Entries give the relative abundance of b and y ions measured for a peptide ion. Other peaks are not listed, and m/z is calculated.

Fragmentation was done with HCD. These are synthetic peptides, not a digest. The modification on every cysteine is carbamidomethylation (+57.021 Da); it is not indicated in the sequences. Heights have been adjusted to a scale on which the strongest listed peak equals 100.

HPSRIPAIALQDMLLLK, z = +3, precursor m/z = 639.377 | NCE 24
147.113[9] = y1
235.119[5] = b2
260.197[9] = y2
373.281[2] = y3
436.759[12] = b8++
472.277[14] = b9++
487.291[3] = y8++
528.819[13] = b10++
592.849[9] = b11++
617.405[8] = y5
650.362[17] = b12++
715.882[10] = b13++
732.432[10] = y6
772.424[18] = b14++
828.966[18] = b15++
841.505[11] = y15++
860.491[13] = y7
872.510[3] = b8
885.508[10] = b16++
890.032[100] = y16++
943.547[2] = b9
973.575[8] = y8
1044.612[9] = y9

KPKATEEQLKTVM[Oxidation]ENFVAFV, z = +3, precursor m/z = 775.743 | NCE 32
118.086[11] = y1
226.155[8] = b2
265.155[72] = y2
336.192[11] = y3
513.285[9] = b9++
750.908[17] = b13++
784.420[8] = b7
815.429[22] = b14++
872.451[75] = b15++
945.985[100] = b16++
995.519[33] = b17++
1025.563[18] = b9
1031.038[65] = b18++

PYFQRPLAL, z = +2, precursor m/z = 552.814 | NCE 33
132.102[5] = y1
203.139[4] = y2
261.123[28] = b2
316.223[1] = y3
346.679[5] = b5++
395.206[3] = b6++
408.192[4] = b3
413.276[6] = y4
422.756[1] = y7++
451.748[6] = b7++
487.266[5] = b8++
504.287[1] = y8++
536.250[1] = b4
569.377[10] = y5
692.352[6] = b5
697.436[25] = y6
789.404[1] = b6
844.504[100] = y7
902.488[3] = b7
973.525[3] = b8
1007.567[62] = y8

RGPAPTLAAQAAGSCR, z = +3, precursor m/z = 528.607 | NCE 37
175.119[15] = y1
240.105[1] = y4++
240.140[3] = b5++
275.624[2] = y5++
290.664[5] = b6++
311.142[2] = y6++
335.150[6] = y2
347.206[19] = b7++
382.220[23] = b4
382.724[40] = b8++
418.243[13] = b9++
422.182[11] = y3
479.203[74] = y4
482.272[1] = b10++
517.791[7] = b11++
550.240[100] = y5
580.320[64] = b6
621.277[91] = y6
693.404[74] = b7
749.336[37] = y7
764.441[65] = b8
820.373[25] = y8
835.478[31] = b9
891.410[11] = y9
963.537[7] = b10
1004.494[1] = y10
1034.574[1] = b11